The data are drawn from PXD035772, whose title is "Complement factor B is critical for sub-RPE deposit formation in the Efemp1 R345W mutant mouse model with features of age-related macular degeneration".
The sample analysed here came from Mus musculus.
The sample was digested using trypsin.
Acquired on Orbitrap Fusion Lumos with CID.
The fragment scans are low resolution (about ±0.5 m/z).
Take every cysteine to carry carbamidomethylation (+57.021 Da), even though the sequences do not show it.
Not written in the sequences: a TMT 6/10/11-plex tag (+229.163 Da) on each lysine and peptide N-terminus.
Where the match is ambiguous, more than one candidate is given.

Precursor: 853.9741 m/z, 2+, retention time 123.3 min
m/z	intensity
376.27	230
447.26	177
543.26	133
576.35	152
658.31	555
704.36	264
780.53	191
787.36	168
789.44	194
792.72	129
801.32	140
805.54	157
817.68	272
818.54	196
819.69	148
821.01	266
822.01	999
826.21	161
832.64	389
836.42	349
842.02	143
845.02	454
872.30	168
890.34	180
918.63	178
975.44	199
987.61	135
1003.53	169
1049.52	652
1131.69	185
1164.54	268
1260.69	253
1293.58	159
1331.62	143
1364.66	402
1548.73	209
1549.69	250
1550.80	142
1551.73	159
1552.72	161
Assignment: IAEDMTIQEAK, 99%
PTMs: only the fixed ones; Molecular formula: C68[13C]8H129N15[15N]2O24S; Bond coverage: 10 of 10; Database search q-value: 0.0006; From protein: Tumor necrosis factor receptor superfamily member 6 (Fas, P25446); Position in protein: 228-238; Species: Mus musculus; Observed mass: 1705.934 Da; Order not fixed by the main ion series: none
Labelled peaks:
y1: 376.27
y2: 447.26
b3: 543.26
y3: 576.35
b4: 658.31
y4: 704.36
b5: 789.44
y5: 817.68
prec-H2O^2: 845.02
b6: 890.34
y6: 918.63
b7: 1003.53
y7: 1049.52
b8: 1131.69
y8: 1164.54
b9: 1260.69
y9: 1293.58
b10: 1331.62
y10: 1364.66